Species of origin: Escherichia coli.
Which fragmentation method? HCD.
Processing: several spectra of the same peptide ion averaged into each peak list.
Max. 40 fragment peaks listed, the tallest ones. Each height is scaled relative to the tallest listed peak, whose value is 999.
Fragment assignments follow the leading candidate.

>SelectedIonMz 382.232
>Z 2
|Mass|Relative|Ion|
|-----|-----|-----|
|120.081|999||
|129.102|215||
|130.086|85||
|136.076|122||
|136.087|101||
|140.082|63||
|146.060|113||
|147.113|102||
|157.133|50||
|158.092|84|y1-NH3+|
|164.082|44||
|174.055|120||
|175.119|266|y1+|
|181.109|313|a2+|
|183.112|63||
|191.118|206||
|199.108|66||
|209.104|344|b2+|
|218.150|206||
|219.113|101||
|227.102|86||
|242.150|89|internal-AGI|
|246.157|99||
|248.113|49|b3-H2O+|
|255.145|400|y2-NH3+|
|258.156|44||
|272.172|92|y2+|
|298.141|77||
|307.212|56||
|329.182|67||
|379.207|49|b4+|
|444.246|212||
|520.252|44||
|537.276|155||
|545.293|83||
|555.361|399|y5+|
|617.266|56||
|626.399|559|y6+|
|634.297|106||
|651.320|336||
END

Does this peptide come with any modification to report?
No, none.

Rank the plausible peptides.
HAGILPR (very strong, 99%)

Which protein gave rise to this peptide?
Murein tetrapeptide carboxypeptidase (ldcA, P76008), residues 218 to 224.

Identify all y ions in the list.
y1, y2, y5 and y6.

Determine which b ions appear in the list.
b2 and b4.

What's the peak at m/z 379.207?
The identity of the m/z 379.207 peak is b4+: the first 4 residues (HAGI), charge 1+.